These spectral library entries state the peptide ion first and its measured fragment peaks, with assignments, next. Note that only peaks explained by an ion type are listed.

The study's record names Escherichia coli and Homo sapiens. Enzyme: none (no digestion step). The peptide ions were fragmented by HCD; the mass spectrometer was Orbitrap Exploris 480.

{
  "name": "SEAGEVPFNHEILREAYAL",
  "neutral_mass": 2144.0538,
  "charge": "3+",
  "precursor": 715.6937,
  "peaks": [[110.071, 51, "H immonium"], [120.081, 76, "F immonium"], [129.066, 14, "int. AG"], [132.102, 11, "y1+"], [136.076, 66, "Y immonium"], [187.071, 15, "int. GE"], [189.087, 100, "a2+"], [201.124, 26, "int. EV-CO"], [203.140, 8, "y2+"], [207.113, 15, "int. AY-CO"], [217.082, 96, "b2+"], [229.119, 10, "int. EV"], [235.110, 8, "int. AY"], [258.109, 30, "int. EAG"], [286.140, 19, "int. GEV"], [288.118, 10, "b3+"], [359.172, 9, "int. PFN"], [778.407, 11, "y13-NH3++"], [786.914, 60, "y13++"], [835.469, 12, "y7+"], [836.453, 23, "y14++"], [929.483, 15, "y16++"], [948.554, 11, "y8+"], [965.003, 23, "y17++"], [1077.592, 13, "y9+"], [1214.653, 11, "y10+"], [1572.817, 16, "y13+"]]
}
Confidence: high